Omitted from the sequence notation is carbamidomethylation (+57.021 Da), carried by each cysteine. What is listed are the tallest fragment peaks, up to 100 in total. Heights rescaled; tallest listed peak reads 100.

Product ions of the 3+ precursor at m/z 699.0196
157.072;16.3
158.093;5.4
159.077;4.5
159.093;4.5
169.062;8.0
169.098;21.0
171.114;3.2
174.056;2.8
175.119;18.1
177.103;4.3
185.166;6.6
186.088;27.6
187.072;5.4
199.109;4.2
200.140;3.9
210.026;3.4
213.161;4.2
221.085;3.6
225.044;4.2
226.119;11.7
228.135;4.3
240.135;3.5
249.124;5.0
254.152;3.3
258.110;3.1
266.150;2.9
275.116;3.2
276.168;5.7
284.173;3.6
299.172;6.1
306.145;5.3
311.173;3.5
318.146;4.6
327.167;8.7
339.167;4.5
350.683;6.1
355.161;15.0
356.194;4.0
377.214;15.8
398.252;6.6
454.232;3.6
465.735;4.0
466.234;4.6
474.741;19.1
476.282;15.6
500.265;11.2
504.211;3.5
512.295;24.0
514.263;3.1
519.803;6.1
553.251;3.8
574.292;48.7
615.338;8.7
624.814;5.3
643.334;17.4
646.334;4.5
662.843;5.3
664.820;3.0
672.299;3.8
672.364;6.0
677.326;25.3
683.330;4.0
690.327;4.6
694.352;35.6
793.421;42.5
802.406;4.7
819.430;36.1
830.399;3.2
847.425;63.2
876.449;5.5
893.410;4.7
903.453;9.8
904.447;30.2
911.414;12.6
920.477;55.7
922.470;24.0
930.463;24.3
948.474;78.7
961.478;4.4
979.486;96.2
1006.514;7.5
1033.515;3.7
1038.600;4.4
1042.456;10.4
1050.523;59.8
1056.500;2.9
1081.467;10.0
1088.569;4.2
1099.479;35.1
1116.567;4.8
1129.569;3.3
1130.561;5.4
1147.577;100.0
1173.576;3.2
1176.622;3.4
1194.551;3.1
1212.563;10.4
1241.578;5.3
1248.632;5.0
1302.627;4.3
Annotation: 175.119: y1 +R, 276.168: y2 +T, 377.214: y3 +T, 476.282: y4 +V, 694.352: y5 +W(+31.99), 793.421: y6 +V, 922.470: y7 +E, 979.486: y8 +G, 1050.523: y9 +A, 1147.577: y10 +P, 574.292: y10(2+), 1248.632: y11 +T, 624.814: y11(2+), 398.252: b3 +RLQ, 512.295: b4 +N, 643.334: b5 +M, 350.683: b6(2+) +G, 847.425: b7 +F, 948.474: b8 +T, 474.741: b8(2+), 1116.567: b10 +PA, 1173.576: b11 +G, 1302.627: b12 +E, 158.093: y1-NH3, 677.326: y5-NH3, 339.167: y5-NH3(2+), 904.447: y7-H2O, 961.478: y8-H2O, 1129.569: y10-H2O, 683.330: b6-NH3, 830.399: b7-NH3, 930.463: b8-H2O, 465.735: b8-H2O(2+), 514.263: b9-H2O(2+), 615.338: a5, 819.430: a7, 920.477: a8, 1088.569: a10, 159.077: internal GE-CO, 169.062: internal GE-H2O, 169.098: internal PA, 171.114: internal TP-CO, 187.072: internal GE, 199.109: internal TP, 226.119: internal PAG, 249.124: internal FT, 258.110: internal AGE, 306.145: internal GFT, 318.146: internal VW(+31.99), 327.167: internal TPAG, 355.161: internal PAGE, 356.194: internal LQN, 454.232: internal PAGEV, 504.211: internal GEVW(+31.99), 672.299: internal PAGEVW(+31.99), 159.093: imm W, 466.234: b8-H2O(2+) 13C
Peptide: RLQNMGFTPAGEVW(+31.99)VTTR
Posterior probability: 90%
Chemical formula: C91H143N27O28S | Theoretical neutral mass: 2094.0317 Da | Error: +2.5 ppm | Share of listed intensity explained: 78% | Cleavages seen: 15 of 17 | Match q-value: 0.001

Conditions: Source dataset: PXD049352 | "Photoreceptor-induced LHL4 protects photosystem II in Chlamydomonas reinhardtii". The biological source of the sample is Chlamydomonas reinhardtii. Mildly lysed cells crosslinked with DMTMM, thylakoids purified and separated by BN-PAGE; LHL4 bands excised, re-crosslinked, in-gel digested; 180 min LC gradient, Orbitrap Exploris 480, stepped HCD, charge 3-8. Protease for the digest: trypsin. Data acquired on Orbitrap Exploris 480.